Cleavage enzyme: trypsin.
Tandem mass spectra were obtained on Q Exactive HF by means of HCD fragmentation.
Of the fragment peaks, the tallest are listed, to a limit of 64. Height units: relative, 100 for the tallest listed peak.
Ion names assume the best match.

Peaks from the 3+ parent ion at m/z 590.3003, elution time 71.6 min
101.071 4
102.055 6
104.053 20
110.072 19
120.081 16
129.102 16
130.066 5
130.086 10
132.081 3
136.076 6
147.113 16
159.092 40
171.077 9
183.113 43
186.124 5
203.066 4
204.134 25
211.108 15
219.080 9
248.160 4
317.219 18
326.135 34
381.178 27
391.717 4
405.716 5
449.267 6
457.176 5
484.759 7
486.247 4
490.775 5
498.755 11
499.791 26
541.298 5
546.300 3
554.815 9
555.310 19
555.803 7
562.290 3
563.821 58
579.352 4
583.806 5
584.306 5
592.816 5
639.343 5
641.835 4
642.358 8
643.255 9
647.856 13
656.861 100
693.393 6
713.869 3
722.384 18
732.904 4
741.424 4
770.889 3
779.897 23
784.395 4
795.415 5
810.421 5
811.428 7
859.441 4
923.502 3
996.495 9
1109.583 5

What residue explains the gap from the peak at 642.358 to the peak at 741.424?
The distance between the peaks is 99.066, which fits the residue mass of valine (V), 99.068.

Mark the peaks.
147.113,y1
204.134,y2
317.219,y3
642.358,y6
741.424,y7
449.267,y8++
499.791,y9++
563.821,y10++
656.861,y11++
722.384,y12++
779.897,y13++
211.108,b2
326.135,b3
457.176,b4
643.255,b5
129.102,y1-H2O
130.086,y1-NH3
186.124,y2-H2O
554.815,y10-H2O++
555.310,y10-NH3++
647.856,y11-H2O++
713.869,y12-NH3++
770.889,y13-H2O++
183.113,a2
101.071,imm. Q
104.053,imm. M
110.072,imm. H
159.092,imm. W

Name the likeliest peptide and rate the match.
[Gln->pyro-Glu]-QVDMWQTRVSTHLGK [secure, 99%]

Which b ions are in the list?
b2, b3, b4 and b5.

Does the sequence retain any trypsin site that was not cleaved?
The missed-cleavage count is 1, with no cut after R8.

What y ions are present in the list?
y1, y2, y3, y6, y7, y8, y9, y10, y11, y12 and y13.

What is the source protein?
Transmembrane protein 65 (Tmem65, Q4VAE3), residues 189 to 203.